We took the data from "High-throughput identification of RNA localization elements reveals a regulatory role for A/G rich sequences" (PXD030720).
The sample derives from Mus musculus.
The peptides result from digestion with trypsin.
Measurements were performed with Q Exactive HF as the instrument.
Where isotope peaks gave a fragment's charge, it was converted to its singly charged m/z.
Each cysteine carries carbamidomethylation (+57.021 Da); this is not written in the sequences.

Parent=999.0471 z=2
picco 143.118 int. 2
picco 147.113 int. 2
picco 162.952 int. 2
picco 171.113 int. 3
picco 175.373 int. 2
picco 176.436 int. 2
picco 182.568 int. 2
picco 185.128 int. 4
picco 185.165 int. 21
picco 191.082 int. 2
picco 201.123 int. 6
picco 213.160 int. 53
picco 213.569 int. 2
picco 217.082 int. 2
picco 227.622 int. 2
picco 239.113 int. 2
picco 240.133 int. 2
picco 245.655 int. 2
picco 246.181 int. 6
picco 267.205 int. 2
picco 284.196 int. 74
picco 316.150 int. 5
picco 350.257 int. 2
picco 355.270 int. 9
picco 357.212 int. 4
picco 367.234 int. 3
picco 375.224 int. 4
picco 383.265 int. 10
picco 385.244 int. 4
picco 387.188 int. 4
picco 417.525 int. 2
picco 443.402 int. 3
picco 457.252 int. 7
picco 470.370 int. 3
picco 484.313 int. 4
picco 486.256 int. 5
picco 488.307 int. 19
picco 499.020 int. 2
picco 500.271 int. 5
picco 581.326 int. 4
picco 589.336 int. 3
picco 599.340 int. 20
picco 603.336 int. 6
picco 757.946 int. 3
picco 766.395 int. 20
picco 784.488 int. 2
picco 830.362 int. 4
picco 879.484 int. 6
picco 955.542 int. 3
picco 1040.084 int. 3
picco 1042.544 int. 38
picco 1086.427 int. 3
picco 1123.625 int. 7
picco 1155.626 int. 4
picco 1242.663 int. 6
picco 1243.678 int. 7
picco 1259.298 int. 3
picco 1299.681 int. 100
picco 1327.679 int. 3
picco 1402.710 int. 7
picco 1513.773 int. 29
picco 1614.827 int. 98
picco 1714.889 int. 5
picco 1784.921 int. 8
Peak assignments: 143.118 -> int(AV-CO), 147.113 -> y(1), 171.113 -> int(AV), 185.128 -> int(LA), 185.165 -> a(2), 201.123 -> int(VT), 213.160 -> b(2), 217.082 -> int(TD), 246.181 -> y(2), 284.196 -> b(3), 316.150 -> int(VTD), 355.270 -> a(4), 357.212 -> y(3)-H2O, 375.224 -> y(3), 383.265 -> b(4), 385.244 -> int(LAVT), 387.188 -> int(AVTD), 484.313 -> b(5), 488.307 -> y(4), 581.326 -> b(6)-H2O, 599.340 -> b(6), 603.336 -> y(5), 766.395 -> y(6), 879.484 -> y(7), 955.542 -> b(10), 1042.544 -> y(8), 1155.626 -> y(9), 1242.663 -> y(10), 1299.681 -> y(11), 1513.773 -> y(13), 1614.827 -> y(14), 1784.921 -> y(16)
Peptide call: VLAVTDVGSLYLYDLEVK
ID confidence: 99%
Close rivals: none
Chemical formula: C93H149N19O29
Calculated monoisotopic mass: 1996.0769 Da
Precursor error: +1.4 ppm
Bond coverage: 16 of 17
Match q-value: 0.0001
Source protein: tRNA (34-2'-O)-methyltransferase regulator WDR6 (Wdr6, Q99ME2)
Location: 362-379
Species: Mus musculus
Precursor neutral mass: 1996.080 Da
Residues the ladder does not order: V1-L2